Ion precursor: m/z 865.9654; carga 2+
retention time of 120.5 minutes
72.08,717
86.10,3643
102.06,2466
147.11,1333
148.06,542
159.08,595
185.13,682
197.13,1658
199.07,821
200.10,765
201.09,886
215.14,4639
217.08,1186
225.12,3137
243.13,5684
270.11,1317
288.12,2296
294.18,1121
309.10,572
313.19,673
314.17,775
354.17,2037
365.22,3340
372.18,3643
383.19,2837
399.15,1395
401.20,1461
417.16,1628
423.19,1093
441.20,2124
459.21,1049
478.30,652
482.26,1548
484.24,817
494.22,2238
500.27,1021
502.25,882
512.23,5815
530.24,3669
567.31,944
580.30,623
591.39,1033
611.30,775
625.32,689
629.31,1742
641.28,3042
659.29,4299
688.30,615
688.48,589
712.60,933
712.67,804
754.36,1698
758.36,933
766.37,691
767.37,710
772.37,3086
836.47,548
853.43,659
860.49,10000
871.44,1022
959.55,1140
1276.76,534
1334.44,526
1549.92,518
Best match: EIESAELVPGDLIAFK, probability 0.99
Formula: C79H127N17O26; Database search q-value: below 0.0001; Species: Cryptococcus neoformans
Peak identities: 72.08 imm(V), 86.10 imm(L/I), 102.06 a1+, 147.11 y1+, 159.08 internal SA, 185.13 internal IA, 197.13 internal VP, 199.07 internal ES-H2O, 201.09 internal AE, 215.14 a2+, 217.08 internal ES, 225.12 b2-H2O+, 243.13 b2+, 270.11 internal PGD, 288.12 internal ESA, 294.18 y2+, 314.17 internal AEL, 354.17 b3-H2O+, 365.22 y3+, 372.18 b3+, 383.19 internal PGDL, 401.20 internal IESA, 417.16 internal ESAE, 441.20 b4-H2O+, 459.21 b4+, 478.30 y4+, 502.25 a5+, 512.23 b5-H2O+, 530.24 b5+, 567.31 internal PGDLIA, 591.39 y5+, 641.28 b6-H2O+, 659.29 b6+, 754.36 b7-H2O+, 772.37 b7+, 853.43 b8-H2O+, 860.49 y8+, 871.44 b8+, 959.55 y9+

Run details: The material is from Cryptococcus neoformans VNI. Sample conditions: strain: clinical isolate 2807 (VNI); material: cytoplasmic protein extract of yeast cells; medium: minimal medium. Protein digestion was performed with trypsin. The mass spectrometer was Q Exactive HF.